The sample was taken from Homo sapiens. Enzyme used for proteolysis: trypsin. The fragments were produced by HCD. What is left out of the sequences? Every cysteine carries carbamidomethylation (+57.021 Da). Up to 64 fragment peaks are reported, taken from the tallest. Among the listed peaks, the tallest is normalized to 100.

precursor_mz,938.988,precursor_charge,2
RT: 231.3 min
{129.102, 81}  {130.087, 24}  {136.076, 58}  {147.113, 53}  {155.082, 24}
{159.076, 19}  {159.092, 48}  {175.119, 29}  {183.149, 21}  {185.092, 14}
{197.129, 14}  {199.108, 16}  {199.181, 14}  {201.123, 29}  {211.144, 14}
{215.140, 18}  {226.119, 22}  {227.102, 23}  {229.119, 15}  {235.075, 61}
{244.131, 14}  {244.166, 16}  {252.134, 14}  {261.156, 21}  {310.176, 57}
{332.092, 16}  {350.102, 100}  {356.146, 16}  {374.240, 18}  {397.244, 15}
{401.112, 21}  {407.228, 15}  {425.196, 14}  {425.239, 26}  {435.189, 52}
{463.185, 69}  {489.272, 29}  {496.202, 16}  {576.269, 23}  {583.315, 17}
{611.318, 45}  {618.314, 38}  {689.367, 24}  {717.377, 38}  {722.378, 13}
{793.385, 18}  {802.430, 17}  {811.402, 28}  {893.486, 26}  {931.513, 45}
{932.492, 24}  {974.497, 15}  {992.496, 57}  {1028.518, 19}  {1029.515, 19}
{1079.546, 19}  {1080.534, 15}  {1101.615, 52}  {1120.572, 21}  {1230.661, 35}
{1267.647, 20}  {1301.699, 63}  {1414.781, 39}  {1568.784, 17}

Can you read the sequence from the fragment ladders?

With a charge of 2+, the precursor at m/z 938.988 amounts to 1875.961 Da as a neutral molecule.

Take water plus a proton (19.018) as the start and read the y series from the C-terminus:
y1 147.113: +128.095 = K
y2 261.156: +114.043 = N
y3 374.240: +113.084 = L/I
y4 489.272: +115.032 = D
y5 618.314: +129.042 = E
y6 717.377: +99.063 = V
y8 931.513: +214.136 = tentatively L/I + T, order unknown
y10 1101.615: +170.102 = tentatively A + V, or G + L/I, order unknown
y11 1230.661: +129.046 = E
y12 1301.699: +71.038 = A
y13 1414.781: +113.082 = L/I
Remaining mass between the last y ion and MH+: 462.19 = an unread stretch

The b ions, taken from the N-terminus, build up from a proton (1.007):
b2 235.075: +234.068 = tentatively M(+15.99) + S, order unknown
b3 350.102: +115.027 = D
b4 463.185: +113.083 = L/I
b5 576.269: +113.084 = L/I

The steps fix <gap 234.068>DLLAE<gap 170.102><gap 214.136>VEDLNK, where a mass stands for residues that they leave open. Each L may be isoleucine.

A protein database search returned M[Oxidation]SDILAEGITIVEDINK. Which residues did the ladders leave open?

Gap 234.068 -> M[Oxidation]S (234.067)
Gap 170.102 -> GI (170.106)
Gap 214.136 -> TI (214.132)
Total: 1875.950 Da calculated, 1875.961 Da from the precursor.

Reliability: high
Assigned peaks:
- b3, 350.102
- y1-H2O, 129.102
- b4, 463.185
- y12, 1301.699
- b2, 235.075
- y1, 147.113
- a4, 435.189
- y10, 1101.615
- y8, 931.513
- y13, 1414.781
- y6, 717.377
- y5, 618.314
- y11, 1230.661
- y4, 489.272
- y1-NH3, 130.087
- b5, 576.269
- y2, 261.156
- y3, 374.240
- b3-H2O, 332.092
- y2-NH3, 244.131